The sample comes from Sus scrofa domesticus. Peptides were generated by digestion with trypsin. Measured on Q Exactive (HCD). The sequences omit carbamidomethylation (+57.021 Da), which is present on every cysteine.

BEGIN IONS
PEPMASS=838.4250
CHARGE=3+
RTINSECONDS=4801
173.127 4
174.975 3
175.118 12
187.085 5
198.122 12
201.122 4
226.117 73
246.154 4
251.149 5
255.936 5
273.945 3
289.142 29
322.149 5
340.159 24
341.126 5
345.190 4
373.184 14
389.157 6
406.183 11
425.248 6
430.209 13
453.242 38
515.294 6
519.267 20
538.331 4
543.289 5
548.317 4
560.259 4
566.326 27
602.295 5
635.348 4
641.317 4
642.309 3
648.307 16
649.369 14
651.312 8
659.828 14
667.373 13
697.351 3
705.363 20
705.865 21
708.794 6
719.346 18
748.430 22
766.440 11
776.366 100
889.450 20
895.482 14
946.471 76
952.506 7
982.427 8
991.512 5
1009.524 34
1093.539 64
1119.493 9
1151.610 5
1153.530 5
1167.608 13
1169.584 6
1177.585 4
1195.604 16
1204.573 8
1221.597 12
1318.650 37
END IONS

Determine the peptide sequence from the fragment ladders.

The precursor at m/z 838.4250 with charge 3+ has a neutral mass of 2512.253 Da.

Beginning at water plus a proton (19.018), read the y ions from the C-terminus:
y1 175.118: +156.100 = R
y2 246.154: +71.036 = A
y3 406.183: +160.029 = C(+57.02)
y4 519.267: +113.084 = L/I
y5 648.307: +129.040 = E
y6 719.346: +71.039 = A
y7 776.366: +57.020 = G
y8 889.450: +113.084 = L/I
y9 946.471: +57.021 = G
y10 1093.539: +147.068 = F
y11 1221.597: +128.058 = Q
y12 1318.650: +97.053 = P
Last y ion to whole peptide (MH+): 1194.61 = an unread stretch

We read the b series from the N-terminus, starting from a proton (1.007):
b? 340.159: +339.152 = an unread stretch
b? 453.242: +113.083 = L/I
b? 566.326: +113.084 = L/I
b? 667.373: +101.047 = T
b? 766.440: +99.067 = V
b? 895.482: +129.042 = E
b? 952.506: +57.024 = G
b? 1009.524: +57.018 = G
b? 1195.604: +186.080 = W

So far the sequence reads [339.152 Da]LLTVEGGWPQFGLGAELCAR, with masses in place of the unread parts. Each L may be isoleucine.

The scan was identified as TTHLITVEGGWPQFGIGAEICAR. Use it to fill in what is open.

The gap of 339.152 is TTH, calculated 339.154.
The peptide's calculated mass is 2512.253 Da.

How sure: 0.99
Assigned peaks: 173.13 int. TV-CO; 175.12 y1; 198.12 int. PQ-CO; 201.12 int. TV; 226.12 int. PQ; 246.15 y2; 251.15 int. HL; 322.15 b3-H2O; 340.16 b3; 373.18 int. PQF; 389.16 y3-NH3; 406.18 y3; 425.25 a4; 430.21 int. PQFG; 453.24 b4; 519.27 y4; 538.33 a5; 543.29 int. PQFGI; 548.32 b5-H2O; 566.33 b5; 602.30 y11-H2O++; 648.31 y5; 649.37 b6-H2O; 651.31 y12-NH3++; 659.83 y12++; 667.37 b6; 719.35 y6; 748.43 b7-H2O; 766.44 b7; 776.37 y7; 889.45 y8; 895.48 b8; 946.47 y9; 952.51 b9; 991.51 b10-H2O; 1009.52 b10; 1093.54 y10; 1167.61 a11; 1177.59 b11-H2O; 1195.60 b11; 1204.57 y11-NH3; 1221.60 y11; 1318.65 y12